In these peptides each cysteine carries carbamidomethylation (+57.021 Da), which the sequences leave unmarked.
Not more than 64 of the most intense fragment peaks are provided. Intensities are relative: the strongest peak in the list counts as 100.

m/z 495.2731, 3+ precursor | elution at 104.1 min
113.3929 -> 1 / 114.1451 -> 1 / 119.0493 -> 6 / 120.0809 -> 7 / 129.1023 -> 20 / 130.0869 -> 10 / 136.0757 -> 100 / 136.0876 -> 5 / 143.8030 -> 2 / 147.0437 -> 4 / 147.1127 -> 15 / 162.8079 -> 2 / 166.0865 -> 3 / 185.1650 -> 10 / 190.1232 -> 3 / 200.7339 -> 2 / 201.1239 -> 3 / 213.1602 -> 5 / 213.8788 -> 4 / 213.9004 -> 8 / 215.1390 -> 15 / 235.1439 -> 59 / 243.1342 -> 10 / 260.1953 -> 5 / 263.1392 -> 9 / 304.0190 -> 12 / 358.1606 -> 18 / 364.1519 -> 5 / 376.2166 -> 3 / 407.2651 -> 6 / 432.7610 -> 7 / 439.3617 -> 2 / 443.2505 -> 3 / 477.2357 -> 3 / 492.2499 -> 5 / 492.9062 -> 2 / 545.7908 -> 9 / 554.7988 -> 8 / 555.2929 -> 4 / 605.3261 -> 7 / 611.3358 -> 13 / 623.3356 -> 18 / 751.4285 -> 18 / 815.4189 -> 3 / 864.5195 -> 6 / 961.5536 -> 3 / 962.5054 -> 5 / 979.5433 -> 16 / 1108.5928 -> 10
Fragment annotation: 147.1127 y1 +K | 260.1953 y2 +L | 407.2651 y3 +F | 623.3356 y5 +SE | 751.4285 y6 +K | 864.5195 y7 +I | 432.7610 y7²⁺ | 979.5433 y8 +D | 1108.5928 y9 +E | 554.7988 y9²⁺ | 611.3358 y10²⁺ +L | 263.1392 b2 +YV | 376.2166 b3 +L | 129.1023 y1-H2O | 130.0869 y1-NH3 | 605.3261 y5-H2O | 961.5536 y8-H2O | 962.5054 y8-NH3 | 545.7908 y9-H2O²⁺ | 235.1439 a2 | 185.1650 int. VL-CO | 213.1602 int. VL | 215.1390 int. LE-CO | 243.1342 int. LE | 358.1606 int. LED | 364.1519 int. SEF | 477.2357 int. SEFL | 120.0809 immonium F | 136.0757 immonium Y
First choice: YVLEDIKSEFLK (99%)
Formula: C70H110N14O21; Precursor mass error: +0.3 ppm; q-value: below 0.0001; Protein: Molybdate ABC transporter, periplasmic molybdate-binding protein (modA, A0AAI8MMB2); Position in protein: 35-46; Species: Helicobacter cinaedi; Measured neutral mass: 1482.797 Da; Residues whose order the peaks leave open: Y1-V2, S8-E9

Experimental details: Organism: Helicobacter cinaedi CCUG 18818 = ATCC BAA-847. Proteome of Helicobacter cinaedi strain BAA-847 was profiled under standard culture conditions and after 24 h infection of M1-type macrophages derived from donor blood, to find proteins linked to pathogenicity and foam cell formation. Recorded for this sample: strain: ATCC BAA-847. Protease used: trypsin. Instrument of acquisition: Q Exactive HF.